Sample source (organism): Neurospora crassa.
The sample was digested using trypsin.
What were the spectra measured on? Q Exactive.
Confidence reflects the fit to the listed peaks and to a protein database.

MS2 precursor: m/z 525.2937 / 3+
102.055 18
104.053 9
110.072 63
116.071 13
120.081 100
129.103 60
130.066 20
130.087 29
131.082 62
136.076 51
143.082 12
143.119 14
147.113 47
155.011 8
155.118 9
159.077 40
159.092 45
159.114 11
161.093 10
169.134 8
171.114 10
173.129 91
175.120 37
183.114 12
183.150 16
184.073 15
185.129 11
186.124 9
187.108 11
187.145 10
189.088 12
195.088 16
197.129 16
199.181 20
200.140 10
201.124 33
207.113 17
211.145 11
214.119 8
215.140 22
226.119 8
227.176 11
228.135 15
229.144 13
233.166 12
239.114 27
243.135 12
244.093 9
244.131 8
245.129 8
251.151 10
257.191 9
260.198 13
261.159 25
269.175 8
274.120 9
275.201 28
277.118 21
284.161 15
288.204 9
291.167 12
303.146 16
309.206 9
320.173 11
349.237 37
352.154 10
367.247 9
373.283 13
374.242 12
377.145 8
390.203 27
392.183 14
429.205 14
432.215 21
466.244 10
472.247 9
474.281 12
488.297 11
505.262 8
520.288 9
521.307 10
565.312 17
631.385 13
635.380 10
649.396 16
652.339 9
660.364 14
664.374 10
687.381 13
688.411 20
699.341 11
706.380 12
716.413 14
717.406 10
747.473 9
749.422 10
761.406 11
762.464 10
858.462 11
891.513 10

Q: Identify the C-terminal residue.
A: Arginine, i.e. R.

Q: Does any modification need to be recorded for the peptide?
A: Nope.

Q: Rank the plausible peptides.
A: SIYRPVPTWWLR (99%)

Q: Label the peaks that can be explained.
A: a2 = 173.13; imm(Y) = 136.08; imm(W) = 159.09; y1 = 175.12; b2 = 201.12; y4 = 660.36; b6 = 716.41; y10²⁺ = 687.38; b2-H2O = 183.11; y3 = 474.28; y6 = 858.46; y5 = 761.41; b4 = 520.29; y2 = 288.20

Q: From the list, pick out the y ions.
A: y1, y2, y3, y4, y5, y6 and y10.